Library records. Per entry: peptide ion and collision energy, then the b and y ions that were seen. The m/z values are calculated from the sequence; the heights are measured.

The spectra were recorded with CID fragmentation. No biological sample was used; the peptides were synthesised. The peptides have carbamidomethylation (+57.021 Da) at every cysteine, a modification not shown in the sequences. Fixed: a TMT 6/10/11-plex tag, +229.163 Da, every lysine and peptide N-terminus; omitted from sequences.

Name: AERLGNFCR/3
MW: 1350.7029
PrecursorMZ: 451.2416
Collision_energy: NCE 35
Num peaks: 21
175.119 22 y1
241.613 5 y3 2+
293.679 45 b3 2+
298.634 2 y4 2+
301.207 25 b1
335.150 21 y2
350.221 6 b4 2+
378.732 7 b5 2+
383.687 5 y6 2+
430.250 92 b2
435.753 49 b6 2+
461.737 46 y7 2+
482.218 39 y3
509.288 58 b7 2+
526.259 15 y8 2+
586.351 5 b3
589.303 100 b8 2+
596.261 28 y4
653.282 53 y5
699.435 1 b4
766.366 26 y6

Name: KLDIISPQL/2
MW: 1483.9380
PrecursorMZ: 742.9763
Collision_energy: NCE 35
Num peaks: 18
260.160 3 y2
357.213 36 y3
444.245 15 y4
464.815 20 b4 2+
521.357 33 b5 2+
557.329 4 y5
564.873 45 b6 2+
587.428 16 b1
613.400 23 b7 2+
670.413 13 y6
677.429 100 b8 2+
700.512 13 b2
815.539 29 b3
898.524 2 y8
928.623 15 b4
1041.707 47 b5
1128.739 70 b6
1225.792 2 b7

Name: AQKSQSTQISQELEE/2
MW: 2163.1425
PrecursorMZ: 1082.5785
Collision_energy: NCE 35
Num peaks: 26
429.266 2 b2
595.351 3 b7 2+
647.288 1 y5
659.380 32 b8 2+
715.922 36 b9 2+
734.320 1 y6
759.438 20 b10 2+
786.524 6 b3
823.467 29 b11 2+
847.404 1 y7
868.449 2 y13 2+
873.556 11 b4
887.989 100 b12 2+
932.479 5 y14 2+
944.531 59 b13 2+
975.463 1 y8
1001.614 17 b5
1009.052 93 b14 2+
1088.646 2 b6
1163.543 1 y10
1189.694 6 b7
1317.753 12 b8
1378.633 1 y12
1430.837 17 b9
1517.869 4 b10
1645.927 1 b11

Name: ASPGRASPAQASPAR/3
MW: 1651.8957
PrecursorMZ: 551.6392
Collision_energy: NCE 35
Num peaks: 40
175.119 26 y1
215.624 1 y4 2+
246.156 3 y2
251.143 3 y5 2+
301.207 13 b1
315.172 1 y6 2+
343.209 13 y3
349.711 39 b5 2+
350.690 4 y7 2+
385.230 9 b6 2+
388.239 30 b2
399.217 29 y8 2+
428.746 23 b7 2+
430.241 21 y4
442.733 9 y9 2+
477.272 4 b8 2+
478.251 6 y10 2+
485.292 9 b3
501.278 44 y5
512.790 29 b9 2+
556.302 1 y11 2+
576.820 32 b10 2+
584.813 4 y12 2+
612.338 52 b11 2+
629.337 32 y6
633.339 23 y13 2+
655.854 100 b12 2+
676.855 26 y14 2+
698.415 5 b5
700.374 14 y7
704.381 19 b13 2+
739.899 87 b14 2+
769.452 3 b6
797.426 45 y8
856.484 3 b7
884.458 13 y9
955.496 19 y10
1152.632 1 b10
1223.669 1 b11
1310.701 3 b12